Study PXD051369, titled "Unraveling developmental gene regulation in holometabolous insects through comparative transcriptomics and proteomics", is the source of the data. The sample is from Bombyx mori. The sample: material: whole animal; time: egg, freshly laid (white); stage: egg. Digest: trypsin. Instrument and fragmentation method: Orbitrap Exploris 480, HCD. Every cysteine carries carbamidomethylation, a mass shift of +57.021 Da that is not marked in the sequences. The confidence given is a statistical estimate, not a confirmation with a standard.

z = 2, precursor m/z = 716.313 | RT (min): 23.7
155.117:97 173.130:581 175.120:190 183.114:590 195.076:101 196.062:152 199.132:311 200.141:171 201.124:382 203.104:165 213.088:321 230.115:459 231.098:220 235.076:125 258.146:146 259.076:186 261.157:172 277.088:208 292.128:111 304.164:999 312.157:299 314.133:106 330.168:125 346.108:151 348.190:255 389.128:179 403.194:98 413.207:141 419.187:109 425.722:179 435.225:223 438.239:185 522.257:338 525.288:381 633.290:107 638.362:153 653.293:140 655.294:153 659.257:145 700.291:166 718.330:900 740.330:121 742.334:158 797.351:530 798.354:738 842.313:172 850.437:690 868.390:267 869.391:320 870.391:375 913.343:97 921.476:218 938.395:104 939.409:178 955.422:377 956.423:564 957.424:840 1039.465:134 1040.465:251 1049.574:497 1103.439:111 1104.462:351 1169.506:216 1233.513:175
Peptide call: VTEM(ox)SAGSMSSSNK
Estimated confidence: high, 99%
PTMs: oxidation on M4
Elemental formula: C54H94N16O25S2
Monoisotopic mass: 1430.6017 Da
Explained intensity: 26%
Backbone bonds with an ion: 11 of 13
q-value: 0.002
Protein's organism: Bombyx mori
Stretches of unproven order: V1-T2, N13-K14
Annotated peaks: {"b2-H2O": 183.114, "a2": 173.130, "y8": 797.351, "b2": 201.124, "y10": 955.422, "y5": 522.257, "b3-H2O": 312.157, "y9": 868.390, "y3": 348.190, "y4": 435.225, "y2": 261.157, "b4-CH4SO": 413.207, "y6": 653.293, "b3": 330.168, "y7": 740.330, "y10-NH3": 938.395}